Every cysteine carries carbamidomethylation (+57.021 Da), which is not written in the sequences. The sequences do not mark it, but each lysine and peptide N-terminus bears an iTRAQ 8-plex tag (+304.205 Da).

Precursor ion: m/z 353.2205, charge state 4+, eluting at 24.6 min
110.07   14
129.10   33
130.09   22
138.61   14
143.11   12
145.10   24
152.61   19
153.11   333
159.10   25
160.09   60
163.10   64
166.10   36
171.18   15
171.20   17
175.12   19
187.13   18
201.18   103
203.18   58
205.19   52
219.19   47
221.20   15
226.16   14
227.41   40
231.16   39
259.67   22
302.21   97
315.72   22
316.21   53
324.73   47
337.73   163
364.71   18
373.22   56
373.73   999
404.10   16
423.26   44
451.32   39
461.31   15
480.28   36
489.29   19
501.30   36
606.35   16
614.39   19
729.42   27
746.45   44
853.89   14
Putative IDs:
- RGLDVNK - 0.99
Modifications: only the fixed ones
Molecular formula: C47[13C]14H108N18[15N]2O17
Monoisotopic mass: 1408.8612 Da
Error: -5.9 ppm
Matched intensity: 47%
Bonds covered: 6 of 6
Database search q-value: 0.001
Stretches of unproven order: none
Fragment assignments: 226.16: y1^2+ | 231.16: b1^2+ | 259.67: b2^2+ | 316.21: b3^2+ | 373.73: b4^2+ | 423.26: b5^2+ | 451.32: y1 | 480.28: b6^2+ | 501.30: b2-17 | 614.39: b3-17 | 729.42: b4-17 | 746.45: b4

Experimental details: organism=Capra hircus. The digestion used trypsin. Spectra from Q Exactive HF.